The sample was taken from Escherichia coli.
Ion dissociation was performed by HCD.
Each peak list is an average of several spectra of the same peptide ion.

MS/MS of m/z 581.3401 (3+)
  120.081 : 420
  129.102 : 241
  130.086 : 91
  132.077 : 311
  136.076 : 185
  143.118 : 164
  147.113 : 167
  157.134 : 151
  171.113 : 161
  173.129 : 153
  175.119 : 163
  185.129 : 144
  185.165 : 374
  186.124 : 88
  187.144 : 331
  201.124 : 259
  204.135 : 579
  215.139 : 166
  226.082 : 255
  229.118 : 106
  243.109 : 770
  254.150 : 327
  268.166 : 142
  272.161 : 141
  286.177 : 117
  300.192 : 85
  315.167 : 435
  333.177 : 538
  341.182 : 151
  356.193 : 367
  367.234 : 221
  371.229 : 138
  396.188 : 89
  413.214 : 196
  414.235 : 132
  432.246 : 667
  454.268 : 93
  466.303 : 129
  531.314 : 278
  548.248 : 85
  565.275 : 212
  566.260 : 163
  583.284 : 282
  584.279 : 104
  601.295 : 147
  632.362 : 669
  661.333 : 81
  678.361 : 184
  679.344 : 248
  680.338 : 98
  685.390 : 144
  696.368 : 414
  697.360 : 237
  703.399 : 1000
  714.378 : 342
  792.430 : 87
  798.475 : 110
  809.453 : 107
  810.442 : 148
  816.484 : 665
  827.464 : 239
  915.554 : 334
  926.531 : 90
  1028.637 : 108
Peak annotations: 147.113 y1+, 204.135 y2+, 333.177 y3+, 432.246 y4+, 531.314 y5+, 632.362 y6+, 703.399 y7+, 816.484 y8+, 915.554 y9+, 1028.637 y10+, 243.109 b2+, 356.193 b3+, 413.214 b4+, 601.295 b6+, 714.378 b7+, 827.464 b8+, 926.531 b9+, 129.102 y1-H2O+, 130.086 y1-NH3+, 186.124 y2-H2O+, 315.167 y3-H2O+, 414.235 y4-H2O+, 685.390 y7-H2O+, 798.475 y8-H2O+, 226.082 b2-NH3+, 396.188 b4-NH3+, 583.284 b6-H2O+, 696.368 b7-H2O+, 809.453 b8-H2O+, 810.442 b8-NH3+, 143.118 internal-LG-CO, 157.134 internal-LA-CO, 171.113 internal-LG, 173.129 internal-TV-CO, 185.129 internal-LA, 187.144 internal-TI-CO, 201.124 internal-TV, 215.139 internal-TI, 229.118 internal-VE, 254.150 internal-ATV-H2O, 268.166 internal-LAT-H2O, 272.161 internal-ATV, 286.177 internal-LAT, 300.192 internal-TVV, 371.229 internal-ATVV, 584.279 b6-H2O+ isotope, 697.360 b7-H2O+ isotope
Matches:
  NQLGSTIIVLATVVEGK, 99%
Modifications: none | Calculated monoisotopic mass: 1740.9985 Da | Cleavages seen: 14 of 16 | Source protein: Alanine--tRNA ligase (alaS, P00957) | Location: 795-811 | Taxon: Escherichia coli